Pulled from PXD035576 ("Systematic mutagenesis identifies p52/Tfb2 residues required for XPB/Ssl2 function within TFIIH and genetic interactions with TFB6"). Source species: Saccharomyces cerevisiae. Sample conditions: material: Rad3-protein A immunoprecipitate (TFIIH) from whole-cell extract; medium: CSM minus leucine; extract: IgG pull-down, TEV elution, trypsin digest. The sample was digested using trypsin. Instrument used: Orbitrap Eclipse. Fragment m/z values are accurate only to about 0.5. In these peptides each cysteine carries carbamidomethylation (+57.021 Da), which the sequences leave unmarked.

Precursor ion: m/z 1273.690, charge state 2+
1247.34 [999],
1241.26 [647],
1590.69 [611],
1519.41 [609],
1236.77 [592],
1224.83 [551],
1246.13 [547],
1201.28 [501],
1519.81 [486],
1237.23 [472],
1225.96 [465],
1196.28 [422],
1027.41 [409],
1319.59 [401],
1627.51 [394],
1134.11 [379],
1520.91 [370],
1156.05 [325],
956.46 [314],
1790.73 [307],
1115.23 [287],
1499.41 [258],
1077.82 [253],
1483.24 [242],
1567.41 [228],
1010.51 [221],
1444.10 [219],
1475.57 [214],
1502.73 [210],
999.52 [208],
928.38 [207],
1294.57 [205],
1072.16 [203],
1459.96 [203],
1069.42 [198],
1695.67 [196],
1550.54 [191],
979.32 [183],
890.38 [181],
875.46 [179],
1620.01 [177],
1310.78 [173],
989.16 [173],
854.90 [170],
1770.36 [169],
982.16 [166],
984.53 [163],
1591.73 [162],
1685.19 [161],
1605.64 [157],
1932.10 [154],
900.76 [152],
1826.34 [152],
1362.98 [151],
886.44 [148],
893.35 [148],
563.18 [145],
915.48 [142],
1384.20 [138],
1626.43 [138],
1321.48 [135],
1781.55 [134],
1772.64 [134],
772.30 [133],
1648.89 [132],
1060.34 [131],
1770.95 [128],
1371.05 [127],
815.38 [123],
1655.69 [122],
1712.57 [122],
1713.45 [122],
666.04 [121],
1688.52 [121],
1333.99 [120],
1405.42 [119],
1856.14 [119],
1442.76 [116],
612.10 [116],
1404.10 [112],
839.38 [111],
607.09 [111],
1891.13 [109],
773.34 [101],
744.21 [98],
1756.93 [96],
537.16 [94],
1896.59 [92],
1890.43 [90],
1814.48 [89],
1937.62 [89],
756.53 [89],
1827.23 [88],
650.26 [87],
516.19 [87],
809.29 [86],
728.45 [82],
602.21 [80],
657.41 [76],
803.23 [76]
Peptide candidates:
  VPIALYVSLAPMYLENPLQGVMK | 90%
Modified residues: none
Calculated mass: 2545.3688 Da
Share of listed intensity explained: 17%
Bonds covered: 6 of 22
Protein match: DNA-directed RNA polymerase I subunit RPA43 (RPA43, P46669)
Protein's organism: Saccharomyces cerevisiae
Residues whose order the peaks leave open: V1-Y6, S8-L9, P11-E15, P17-K23
Fragment assignments:
657.41	b6
728.45	a7
756.53	b7
772.30	y7
815.38	a8
886.44	y8
928.38	a9
956.46	b9
999.52	a10
1027.41	b10
1519.41	y13
1590.69	y14
1591.73	y14 13C
1756.93	b16-18
1790.73	y16